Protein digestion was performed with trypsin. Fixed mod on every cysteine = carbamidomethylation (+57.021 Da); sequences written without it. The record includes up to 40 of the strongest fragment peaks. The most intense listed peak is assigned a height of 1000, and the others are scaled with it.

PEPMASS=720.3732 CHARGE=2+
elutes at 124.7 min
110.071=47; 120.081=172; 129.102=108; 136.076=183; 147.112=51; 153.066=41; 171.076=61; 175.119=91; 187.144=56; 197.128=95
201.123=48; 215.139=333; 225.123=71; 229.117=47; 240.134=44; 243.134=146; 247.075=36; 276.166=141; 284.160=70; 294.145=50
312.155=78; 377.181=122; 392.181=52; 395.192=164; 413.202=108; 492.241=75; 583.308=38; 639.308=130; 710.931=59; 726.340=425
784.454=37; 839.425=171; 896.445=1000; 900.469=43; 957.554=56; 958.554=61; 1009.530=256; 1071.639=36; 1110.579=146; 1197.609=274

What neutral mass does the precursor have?
1438.732 Da, where the mass equals 2 times (m/z − 1.00728).

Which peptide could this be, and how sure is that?
* ELSTLGLSFSETR (prob. 99%)

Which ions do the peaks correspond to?
896.445 y8+, 726.340 y6+, 215.139 a2+, 1197.609 y11+, 1009.530 y9+, 120.081 immonium F, 839.425 y7+, 1110.579 y10+, 243.134 b2+, 276.166 y2+, 639.308 y5+, 413.202 b4-H2O+, 175.119 y1+, 312.155 b3-H2O+, 492.241 y4+, 225.123 b2-H2O+, 201.123 internal LS, 583.308 b6-H2O+

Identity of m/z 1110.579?
Peak m/z 1110.579 -> y10+: the last 10 residues (TLGLSFSETR), charge 1+.

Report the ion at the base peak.
At m/z 896.445: y8+, corresponding to the last 8 residues (GLSFSETR), charge 1+.

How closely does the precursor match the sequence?
m/z calculated: 720.3725. Resulting error: +1.0 ppm.

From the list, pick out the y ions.
y1, y2, y4, y5, y6, y7, y8, y9, y10 and y11.